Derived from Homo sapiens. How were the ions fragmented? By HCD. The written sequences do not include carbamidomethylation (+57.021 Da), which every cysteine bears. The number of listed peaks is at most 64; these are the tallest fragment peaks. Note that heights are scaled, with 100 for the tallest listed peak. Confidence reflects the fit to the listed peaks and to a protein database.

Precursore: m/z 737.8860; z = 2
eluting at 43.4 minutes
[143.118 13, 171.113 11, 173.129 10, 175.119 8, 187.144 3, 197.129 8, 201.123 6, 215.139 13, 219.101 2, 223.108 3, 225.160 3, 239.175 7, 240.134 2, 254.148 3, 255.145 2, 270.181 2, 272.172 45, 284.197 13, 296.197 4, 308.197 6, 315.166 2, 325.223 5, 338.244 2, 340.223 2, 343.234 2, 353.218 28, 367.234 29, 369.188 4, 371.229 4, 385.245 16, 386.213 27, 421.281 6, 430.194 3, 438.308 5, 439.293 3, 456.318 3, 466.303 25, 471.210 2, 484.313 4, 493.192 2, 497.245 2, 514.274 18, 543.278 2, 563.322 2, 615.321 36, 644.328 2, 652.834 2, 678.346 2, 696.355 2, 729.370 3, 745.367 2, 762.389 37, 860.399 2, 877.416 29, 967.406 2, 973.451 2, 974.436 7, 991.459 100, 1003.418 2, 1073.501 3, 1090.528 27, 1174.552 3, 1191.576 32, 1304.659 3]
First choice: GIITVNDFTQNPR
Certainty: about even, 50%
Not ruled out: GLITVNDFTQNPR (about even, 50%)
Assignments, taking the likeliest candidate: 143.12 a2, 171.11 b2, 173.13 internal TV-CO, 175.12 y1, 187.14 internal IT-CO, 197.13 internal IT-H2O, 201.12 internal TV, 215.14 internal IT, 255.15 y2-NH3, 272.17 y2, 284.20 b3, 315.17 internal TVN, 367.23 b4-H2O, 369.19 y3-NH3, 385.25 b4, 386.21 y3, 430.19 internal TVND, 456.32 a5, 466.30 b5-H2O, 484.31 b5, 497.25 y4-NH3, 514.27 y4, 615.32 y5, 652.83 y11++, 696.36 b7-NH3, 729.37 precursor-NH3++, 745.37 y6-NH3, 762.39 y6, 877.42 y7, 973.45 y8-H2O, 974.44 y8-NH3, 991.46 y8, 1073.50 y9-NH3, 1090.53 y9, 1174.55 y10-NH3, 1191.58 y10, 1304.66 y11